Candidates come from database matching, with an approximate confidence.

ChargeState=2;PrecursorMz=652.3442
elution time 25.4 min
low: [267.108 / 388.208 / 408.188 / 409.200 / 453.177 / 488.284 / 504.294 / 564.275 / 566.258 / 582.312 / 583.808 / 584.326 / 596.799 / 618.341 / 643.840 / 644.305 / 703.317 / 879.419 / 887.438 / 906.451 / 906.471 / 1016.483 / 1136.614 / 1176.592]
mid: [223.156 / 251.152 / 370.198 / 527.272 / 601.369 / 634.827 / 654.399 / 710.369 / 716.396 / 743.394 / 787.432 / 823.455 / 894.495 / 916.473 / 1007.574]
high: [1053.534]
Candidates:
1) HLHEADLAELR (99%)
PTMs: none
Monoisotopic mass: 1302.6680 Da
Backbone bonds with an ion: 9 of 10
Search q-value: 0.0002
Neutral mass: 1302.674 Da
Order not fixed by the main ion series: L10-R11
Annotated peaks:
| m/z | ion |
|---|---|
| 1053.534 | y9 |
| 527.272 | y9++ |
| 787.432 | y7 |
| 916.473 | y8 |
| 601.369 | y5 |
| 223.156 | a2 |
| 370.198 | b3-H2O |
| 251.152 | b2 |
| 716.396 | y6 |
| 703.317 | b6 |
| 388.208 | b3 |
| 583.808 | y10++ |
| 1016.483 | b9 |
| 887.438 | b8 |
| 453.177 | internal HEAD |
| 267.108 | internal HE |
| 488.284 | y4 |

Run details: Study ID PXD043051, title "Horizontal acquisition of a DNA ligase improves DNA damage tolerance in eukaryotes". The sample originates from Adineta vaga. Recorded for this sample: material: whole animal soluble protein extract. Digestion enzyme: trypsin. Instrument for these spectra: timsTOF Pro.